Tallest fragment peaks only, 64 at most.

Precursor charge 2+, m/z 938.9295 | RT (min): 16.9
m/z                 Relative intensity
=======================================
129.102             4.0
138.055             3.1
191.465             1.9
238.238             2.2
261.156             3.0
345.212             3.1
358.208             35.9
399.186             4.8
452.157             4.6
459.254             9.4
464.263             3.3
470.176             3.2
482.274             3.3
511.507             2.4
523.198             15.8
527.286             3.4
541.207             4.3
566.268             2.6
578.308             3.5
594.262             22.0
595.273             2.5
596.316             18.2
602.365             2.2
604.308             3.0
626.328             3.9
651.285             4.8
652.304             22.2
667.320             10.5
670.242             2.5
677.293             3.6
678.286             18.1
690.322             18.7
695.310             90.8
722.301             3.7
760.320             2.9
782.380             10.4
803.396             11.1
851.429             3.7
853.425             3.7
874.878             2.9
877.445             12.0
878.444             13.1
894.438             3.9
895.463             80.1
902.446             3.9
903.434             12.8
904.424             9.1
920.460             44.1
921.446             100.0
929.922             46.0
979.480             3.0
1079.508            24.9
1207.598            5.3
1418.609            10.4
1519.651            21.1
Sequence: (-17.03)-QC(+57.02)PTAEKPEQEHTPNK (0.99)
Calculated monoisotopic mass: 1875.8421 Da
Error: +1.2 ppm
Share of listed intensity explained: 31%
Bond coverage: 10 of 15
Measured neutral mass: 1875.844 Da
Fragment ions: 261.156 (y2), 358.208 (y3), 459.254 (y4), 596.316 (y5), 853.425 (y7), 1079.508 (y9), 1207.598 (y10), 604.308 (y10^2+), 803.396 (y14^2+), 470.176 (b4), 541.207 (b5), 670.242 (b6), 1418.609 (b12), 1519.651 (b13), 760.320 (b13^2+), 129.102 (y1-H2O), 578.308 (y5-H2O), 452.157 (b4-H2O), 523.198 (b5-H2O), 929.922 (prec-H2O^2+), 399.186 (internal-PTAE)

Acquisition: The sample derives from Homo sapiens. Sample conditions: strain: U2OS; treatment: untreated; time: 0 h; extract: His10-SUMO-2 conjugate purification (denaturing). Proteolysis: trypsin. The method of fragmentation was HCD.